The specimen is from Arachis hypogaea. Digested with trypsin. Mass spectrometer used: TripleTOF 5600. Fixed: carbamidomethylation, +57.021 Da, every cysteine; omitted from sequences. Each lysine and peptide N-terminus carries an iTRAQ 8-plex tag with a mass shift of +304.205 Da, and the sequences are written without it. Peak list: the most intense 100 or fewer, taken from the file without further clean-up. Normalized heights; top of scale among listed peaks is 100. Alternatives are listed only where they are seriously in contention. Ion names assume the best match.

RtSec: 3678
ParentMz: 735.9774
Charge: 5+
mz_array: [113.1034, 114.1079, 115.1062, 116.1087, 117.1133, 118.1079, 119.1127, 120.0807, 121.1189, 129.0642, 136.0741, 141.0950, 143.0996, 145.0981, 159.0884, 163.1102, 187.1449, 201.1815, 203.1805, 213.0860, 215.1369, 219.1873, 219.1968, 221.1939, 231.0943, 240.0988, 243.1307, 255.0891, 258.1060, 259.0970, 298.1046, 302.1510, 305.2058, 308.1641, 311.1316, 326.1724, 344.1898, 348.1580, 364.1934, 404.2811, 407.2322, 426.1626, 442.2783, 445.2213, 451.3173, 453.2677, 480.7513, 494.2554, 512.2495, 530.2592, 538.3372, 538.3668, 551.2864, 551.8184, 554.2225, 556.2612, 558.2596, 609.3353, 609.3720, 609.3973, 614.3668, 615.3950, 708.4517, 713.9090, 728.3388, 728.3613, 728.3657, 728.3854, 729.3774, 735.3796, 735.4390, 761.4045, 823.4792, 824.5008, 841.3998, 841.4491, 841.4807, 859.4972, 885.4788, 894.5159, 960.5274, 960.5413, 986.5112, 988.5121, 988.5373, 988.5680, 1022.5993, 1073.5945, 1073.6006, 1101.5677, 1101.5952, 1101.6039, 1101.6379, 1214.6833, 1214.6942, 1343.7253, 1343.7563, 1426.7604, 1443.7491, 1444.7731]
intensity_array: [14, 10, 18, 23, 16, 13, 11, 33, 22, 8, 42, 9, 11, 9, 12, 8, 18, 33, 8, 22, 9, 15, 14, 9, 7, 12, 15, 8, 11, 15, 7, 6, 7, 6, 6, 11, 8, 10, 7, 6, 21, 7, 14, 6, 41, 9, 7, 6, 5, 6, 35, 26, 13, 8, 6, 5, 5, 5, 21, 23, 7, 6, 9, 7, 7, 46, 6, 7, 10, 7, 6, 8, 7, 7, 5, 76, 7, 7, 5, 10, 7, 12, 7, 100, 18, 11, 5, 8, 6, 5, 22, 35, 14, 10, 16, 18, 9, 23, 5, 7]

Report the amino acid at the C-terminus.
That is lysine (K).

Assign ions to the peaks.
451.3173 y1; 708.4517 y4; 823.4792 y5; 894.5159 y6; 728.3613 b4; 841.4491 b5; 988.5121 b6; 1101.5952 b7; 1214.6833 b8; 1343.7253 b9; 1444.7731 b10; 986.5112 y15-H2O²⁺; 1426.7604 b10-H2O; 885.4788 b13-H2O²⁺; 1073.6006 a7; 136.0741 Imm-Y; 113.1034 reporter; 114.1079 reporter; 115.1062 reporter; 116.1087 reporter; 117.1133 reporter; 118.1079 reporter; 119.1127 reporter; 121.1189 reporter

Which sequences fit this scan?
HGNDLFLLETLETMYTTLQEQADVASK (very high, 99%)

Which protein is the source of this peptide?
Amidase domain-containing protein (Ahy_B03g062391, A0A444ZUG5), residues 453 to 479.

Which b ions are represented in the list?
b4, b5, b6, b7, b8, b9 and b10.

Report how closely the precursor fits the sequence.
The mass error is -12.4 ppm, as the calculated m/z is 735.9865.

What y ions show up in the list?
y1, y4, y5 and y6.